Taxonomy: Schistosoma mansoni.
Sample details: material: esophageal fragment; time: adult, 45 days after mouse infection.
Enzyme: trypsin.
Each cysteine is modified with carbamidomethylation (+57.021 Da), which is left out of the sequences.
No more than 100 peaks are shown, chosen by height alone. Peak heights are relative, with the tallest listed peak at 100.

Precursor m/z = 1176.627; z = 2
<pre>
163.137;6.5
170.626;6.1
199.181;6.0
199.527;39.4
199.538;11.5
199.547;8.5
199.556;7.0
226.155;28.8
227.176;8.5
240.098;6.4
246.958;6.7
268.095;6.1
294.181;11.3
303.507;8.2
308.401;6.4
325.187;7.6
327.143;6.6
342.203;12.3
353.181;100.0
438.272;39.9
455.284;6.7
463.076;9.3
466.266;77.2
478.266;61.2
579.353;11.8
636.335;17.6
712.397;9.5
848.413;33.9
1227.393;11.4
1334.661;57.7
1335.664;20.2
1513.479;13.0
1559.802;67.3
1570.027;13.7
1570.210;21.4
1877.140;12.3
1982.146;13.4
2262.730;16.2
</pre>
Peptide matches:
1. [Gln->pyro-Glu]-QQLILDVPKPFELPDGTPSFK 0.99
Modified residues: cyclisation to pyroglutamate on the N-terminus
Calculated monoisotopic mass: 2351.2413 Da
Matched intensity: 71%
Cleavages seen: 10 of 20
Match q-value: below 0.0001
Explained peaks: 353.181 b3 | 466.266 b4 | 1559.802 y14 | 478.266 y4 | 1334.661 y12 | 438.272 a4 | 848.413 y8 | 226.155 internal PK | 1335.664 y12 iso1 | 636.335 y6 | 342.203 internal ILD | 579.353 b5 | 294.181 y2 | 227.176 internal LI | 325.187 a3 | 455.284 internal LILD | 240.098 b2 | 199.181 internal LI-CO